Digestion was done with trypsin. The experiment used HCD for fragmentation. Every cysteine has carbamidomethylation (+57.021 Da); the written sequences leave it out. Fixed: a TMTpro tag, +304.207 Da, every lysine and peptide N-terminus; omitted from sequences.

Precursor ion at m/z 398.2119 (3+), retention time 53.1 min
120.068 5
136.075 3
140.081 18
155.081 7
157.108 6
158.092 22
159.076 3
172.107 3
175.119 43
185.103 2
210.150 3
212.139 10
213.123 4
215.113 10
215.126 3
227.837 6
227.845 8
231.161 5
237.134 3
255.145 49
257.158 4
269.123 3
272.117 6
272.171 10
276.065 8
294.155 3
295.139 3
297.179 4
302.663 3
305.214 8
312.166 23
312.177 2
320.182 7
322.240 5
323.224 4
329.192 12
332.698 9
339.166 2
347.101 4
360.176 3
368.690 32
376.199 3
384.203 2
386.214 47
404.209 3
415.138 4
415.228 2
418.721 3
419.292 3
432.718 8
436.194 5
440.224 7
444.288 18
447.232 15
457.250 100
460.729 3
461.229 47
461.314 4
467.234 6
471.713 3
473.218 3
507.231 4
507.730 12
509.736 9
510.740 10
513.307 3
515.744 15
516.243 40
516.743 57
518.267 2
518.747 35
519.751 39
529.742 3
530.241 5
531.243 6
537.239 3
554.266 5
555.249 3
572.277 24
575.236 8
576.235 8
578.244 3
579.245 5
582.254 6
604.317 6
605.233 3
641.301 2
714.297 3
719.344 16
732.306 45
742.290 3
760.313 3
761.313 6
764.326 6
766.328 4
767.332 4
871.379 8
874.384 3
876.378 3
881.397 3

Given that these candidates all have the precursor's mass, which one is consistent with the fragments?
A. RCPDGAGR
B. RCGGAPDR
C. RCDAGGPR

Best fit: C

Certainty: secure, 99%
Peak identities:
mz,ion
175.119,y1
272.171,y2
329.192,y3
386.214,y4
457.250,y5
572.277,y6
732.306,y7
461.314,b1
231.161,b1²⁺
368.690,b3²⁺
404.209,b4²⁺
432.718,b5²⁺
461.229,b6²⁺
157.108,y1-H2O
158.092,y1-NH3
255.145,y2-NH3
312.166,y3-NH3
440.224,y5-NH3
554.266,y6-H2O
555.249,y6-NH3
714.297,y7-H2O
604.317,b2-NH3
302.663,b2-NH3²⁺
719.344,b3-NH3
360.176,b3-NH3²⁺
155.081,int. GP
276.065,int. CD
347.101,int. CDA
305.214,intact tag